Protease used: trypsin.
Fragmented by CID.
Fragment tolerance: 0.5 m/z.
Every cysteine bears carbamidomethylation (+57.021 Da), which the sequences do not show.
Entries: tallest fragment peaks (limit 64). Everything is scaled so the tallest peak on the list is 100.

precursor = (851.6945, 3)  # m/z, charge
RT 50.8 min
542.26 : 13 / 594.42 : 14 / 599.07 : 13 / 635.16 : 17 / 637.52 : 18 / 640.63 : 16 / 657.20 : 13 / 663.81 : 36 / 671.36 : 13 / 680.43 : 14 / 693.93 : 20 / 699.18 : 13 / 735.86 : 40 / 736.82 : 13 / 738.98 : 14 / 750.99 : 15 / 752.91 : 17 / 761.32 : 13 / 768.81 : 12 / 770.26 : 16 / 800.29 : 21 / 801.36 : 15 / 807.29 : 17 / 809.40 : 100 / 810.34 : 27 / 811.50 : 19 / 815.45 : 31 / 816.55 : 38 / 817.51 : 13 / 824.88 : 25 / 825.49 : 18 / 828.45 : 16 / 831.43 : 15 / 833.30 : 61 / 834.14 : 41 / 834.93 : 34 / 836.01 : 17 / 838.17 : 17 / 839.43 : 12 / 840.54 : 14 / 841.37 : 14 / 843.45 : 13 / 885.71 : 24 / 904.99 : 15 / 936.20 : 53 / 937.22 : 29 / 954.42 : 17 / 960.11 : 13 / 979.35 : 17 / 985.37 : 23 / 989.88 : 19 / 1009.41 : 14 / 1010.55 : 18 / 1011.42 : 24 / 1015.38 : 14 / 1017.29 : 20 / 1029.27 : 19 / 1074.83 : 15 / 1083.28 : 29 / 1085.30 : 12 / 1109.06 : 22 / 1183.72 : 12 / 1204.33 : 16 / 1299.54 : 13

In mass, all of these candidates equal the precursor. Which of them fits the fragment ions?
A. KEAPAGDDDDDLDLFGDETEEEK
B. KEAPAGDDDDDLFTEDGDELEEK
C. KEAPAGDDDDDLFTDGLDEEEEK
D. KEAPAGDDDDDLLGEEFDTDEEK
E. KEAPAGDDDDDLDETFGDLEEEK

A, that is, KEAPAGDDDDDLDLFGDETEEEK. The number of matched b and y ions is 15 for A, 6 for B, 7 for C, 8 for D and 7 for E.

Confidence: 0.99
Marked peaks:
635.16: y5
936.20: y8
1083.28: y9
770.26: y13 2+
885.71: y15 2+
735.86: b14 2+
809.40: b15 2+
838.17: b16 2+
960.11: b18 2+
1010.55: b19 2+
937.22: y8 isotope